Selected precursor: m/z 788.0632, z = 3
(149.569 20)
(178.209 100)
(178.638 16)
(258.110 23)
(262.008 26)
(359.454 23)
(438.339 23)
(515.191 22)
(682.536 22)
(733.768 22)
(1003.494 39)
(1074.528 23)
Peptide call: GAELVALPEFFNAPYGTQYFK
Confidence: toss-up
Precursor neutral mass: 2361.168 Da
Matched peaks: 258.110 [b3], 1003.494 [y8], 1074.528 [y9]

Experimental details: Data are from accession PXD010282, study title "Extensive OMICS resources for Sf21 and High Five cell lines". Organisms in this study: Spodoptera frugiperda and Trichoplusia ni. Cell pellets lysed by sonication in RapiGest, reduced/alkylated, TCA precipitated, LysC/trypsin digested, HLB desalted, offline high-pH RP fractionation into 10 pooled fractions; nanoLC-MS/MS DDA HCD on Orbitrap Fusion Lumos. Recorded for this sample: strain: High Five; material: cells; extract: tryptic peptides, high pH reversed-phase prefractionated; method: MaxQuant Andromeda peak list, HCD FTMS. Digest: trypsin. The peak lists were processed by MaxQuant, which moves fragments of known charge to their 1+ m/z.